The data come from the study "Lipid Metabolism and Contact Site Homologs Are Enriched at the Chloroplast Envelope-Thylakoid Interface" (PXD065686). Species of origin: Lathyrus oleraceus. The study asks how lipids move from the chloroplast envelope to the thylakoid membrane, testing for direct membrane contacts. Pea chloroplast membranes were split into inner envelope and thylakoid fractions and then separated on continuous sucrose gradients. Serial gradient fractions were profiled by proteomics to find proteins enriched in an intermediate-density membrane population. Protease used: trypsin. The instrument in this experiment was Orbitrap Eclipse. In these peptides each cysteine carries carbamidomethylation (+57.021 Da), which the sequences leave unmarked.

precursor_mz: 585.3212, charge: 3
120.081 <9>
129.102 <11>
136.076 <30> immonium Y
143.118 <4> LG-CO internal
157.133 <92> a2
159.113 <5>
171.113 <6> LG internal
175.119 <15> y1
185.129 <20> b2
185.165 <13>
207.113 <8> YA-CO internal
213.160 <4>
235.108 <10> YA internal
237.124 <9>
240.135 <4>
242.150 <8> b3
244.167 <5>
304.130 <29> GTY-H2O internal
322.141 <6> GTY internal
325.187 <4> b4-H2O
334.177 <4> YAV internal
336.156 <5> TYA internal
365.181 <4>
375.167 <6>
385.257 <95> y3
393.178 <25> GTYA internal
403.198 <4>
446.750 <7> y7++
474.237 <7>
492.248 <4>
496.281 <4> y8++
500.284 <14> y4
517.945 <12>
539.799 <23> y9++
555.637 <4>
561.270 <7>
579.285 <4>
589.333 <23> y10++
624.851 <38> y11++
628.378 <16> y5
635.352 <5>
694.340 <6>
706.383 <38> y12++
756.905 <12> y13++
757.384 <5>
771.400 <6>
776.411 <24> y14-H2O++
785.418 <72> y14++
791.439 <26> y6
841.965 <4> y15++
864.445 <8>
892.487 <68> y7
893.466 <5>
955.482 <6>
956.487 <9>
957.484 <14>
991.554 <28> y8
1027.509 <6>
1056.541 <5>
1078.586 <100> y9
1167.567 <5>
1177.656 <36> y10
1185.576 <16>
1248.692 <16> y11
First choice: ALGTYAVSVTYKDPIR
Confidence: high
Other candidates: none close
Mods: none; Monoisotopic mass: 1752.9410 Da; Precursor error: +0.4 ppm; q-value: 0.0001; Source protein: AT1G65230-like protein (KIW84_033412, A0A9D4XWK2); Protein's organism: Pisum sativum; Observed mass: 1752.942 Da